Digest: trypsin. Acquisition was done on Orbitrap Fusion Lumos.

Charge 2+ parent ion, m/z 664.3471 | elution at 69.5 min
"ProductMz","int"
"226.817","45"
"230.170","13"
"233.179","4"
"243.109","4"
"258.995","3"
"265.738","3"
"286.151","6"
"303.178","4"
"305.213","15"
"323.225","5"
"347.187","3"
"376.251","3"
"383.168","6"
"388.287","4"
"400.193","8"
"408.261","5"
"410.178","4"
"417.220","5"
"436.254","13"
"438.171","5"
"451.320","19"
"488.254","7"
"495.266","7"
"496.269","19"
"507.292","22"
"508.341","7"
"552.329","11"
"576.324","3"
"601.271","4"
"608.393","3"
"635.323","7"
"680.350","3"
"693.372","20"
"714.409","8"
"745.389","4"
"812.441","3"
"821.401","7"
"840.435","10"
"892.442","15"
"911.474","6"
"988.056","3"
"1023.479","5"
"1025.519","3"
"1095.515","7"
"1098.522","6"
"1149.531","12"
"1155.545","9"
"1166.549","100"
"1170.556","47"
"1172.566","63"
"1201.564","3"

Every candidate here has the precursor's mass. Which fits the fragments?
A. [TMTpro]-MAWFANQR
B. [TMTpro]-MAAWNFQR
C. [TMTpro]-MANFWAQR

Final answer: A, [TMTpro]-MAWFANQR. The b and y ions that match come to 12 for A, 6 for B and 6 for C.

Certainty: 99%
Peak identities:
286.151,y2-NH3
303.178,y2
305.213,intact tag
400.193,y3-NH3
408.261,a1
417.220,y3
436.254,b1
488.254,y4
507.292,b2
635.323,y5
693.372,b3
812.441,a4
821.401,y6
840.435,b4
892.442,y7
911.474,b5
1025.519,b6